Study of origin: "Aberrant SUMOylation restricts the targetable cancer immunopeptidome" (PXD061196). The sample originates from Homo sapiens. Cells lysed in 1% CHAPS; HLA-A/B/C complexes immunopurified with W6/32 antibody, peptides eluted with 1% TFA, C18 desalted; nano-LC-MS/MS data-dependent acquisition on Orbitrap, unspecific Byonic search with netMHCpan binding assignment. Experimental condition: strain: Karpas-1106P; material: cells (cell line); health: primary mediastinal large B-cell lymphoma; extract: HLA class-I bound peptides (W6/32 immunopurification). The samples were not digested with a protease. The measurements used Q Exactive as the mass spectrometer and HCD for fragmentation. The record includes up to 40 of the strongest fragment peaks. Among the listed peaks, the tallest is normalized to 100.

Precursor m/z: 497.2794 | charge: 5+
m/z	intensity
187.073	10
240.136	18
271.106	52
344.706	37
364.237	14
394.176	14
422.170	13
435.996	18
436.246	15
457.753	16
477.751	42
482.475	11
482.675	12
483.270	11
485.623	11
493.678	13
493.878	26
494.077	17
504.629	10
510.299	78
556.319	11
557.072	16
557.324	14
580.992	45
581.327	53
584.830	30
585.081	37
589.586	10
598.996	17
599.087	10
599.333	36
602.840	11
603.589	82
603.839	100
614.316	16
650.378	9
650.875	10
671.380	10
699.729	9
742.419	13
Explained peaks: 344.71 is y(7)++; 457.75 is y(9)++ +PE; 650.38 is y(12)++ +EKK; 510.30 is y(14)+++ +TK; 580.99 is y(16)+++ +PD; 699.73 is y(19)+++ +VEK; 614.32 is b(6)+; 742.42 is b(7)+ +K; 477.75 is b(9)++ +PD; 599.00 is b(16)+++; 671.38 is y(7)-NH3+; 493.68 is parent-H2O^5; 493.88 is parent-NH3^5; 494.08 is parent-NH3^5 M+1; 581.33 is y(16)+++ M+1; 599.33 is b(16)+++ M+1; 650.88 is y(12)++ M+1
Suggested sequence: AGEKVEKPDTKEKKPEAKKVDAG
Conf.: 0.90
Also possible: none
Chemical formula: C107H184N30O37; Theoretical neutral mass: 2481.3439 Da; Precursor mass error: +6.7 ppm; Intensity explained: 46%; Backbone bonds with an ion: 7 of 22; Source protein: Large ribosomal subunit protein eL6 (RPL6, Q02878); Taxon: Homo sapiens; Precursor neutral mass: 2481.361 Da; Residues the ladder does not order: A1-K4, V5-E6, P8-D9, T10-K11, E12-K14, P15-E16, A17-G23